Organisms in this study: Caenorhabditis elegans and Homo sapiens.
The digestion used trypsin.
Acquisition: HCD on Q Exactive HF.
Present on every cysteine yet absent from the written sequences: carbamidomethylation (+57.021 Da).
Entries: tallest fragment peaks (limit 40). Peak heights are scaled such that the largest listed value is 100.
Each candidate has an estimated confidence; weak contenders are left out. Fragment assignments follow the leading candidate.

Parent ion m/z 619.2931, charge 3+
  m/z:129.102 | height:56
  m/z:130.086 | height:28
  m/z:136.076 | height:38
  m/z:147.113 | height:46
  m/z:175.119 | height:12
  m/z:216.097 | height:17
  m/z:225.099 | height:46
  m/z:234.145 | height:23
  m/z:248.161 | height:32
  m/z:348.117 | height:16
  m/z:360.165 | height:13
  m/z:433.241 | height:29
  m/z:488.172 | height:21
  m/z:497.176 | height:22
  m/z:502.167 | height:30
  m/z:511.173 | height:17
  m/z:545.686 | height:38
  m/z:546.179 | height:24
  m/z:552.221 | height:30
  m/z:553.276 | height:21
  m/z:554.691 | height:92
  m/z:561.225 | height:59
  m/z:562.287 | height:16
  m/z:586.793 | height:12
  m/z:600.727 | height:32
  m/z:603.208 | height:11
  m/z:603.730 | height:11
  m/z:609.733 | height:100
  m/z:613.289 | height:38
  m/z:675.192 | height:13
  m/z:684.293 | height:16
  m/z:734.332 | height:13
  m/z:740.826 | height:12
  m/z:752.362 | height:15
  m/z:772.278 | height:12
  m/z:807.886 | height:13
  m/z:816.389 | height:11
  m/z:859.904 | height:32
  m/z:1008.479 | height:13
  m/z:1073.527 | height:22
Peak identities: no assignments
Match: no peptide assigned
Precursor neutral mass: 1854.857 Da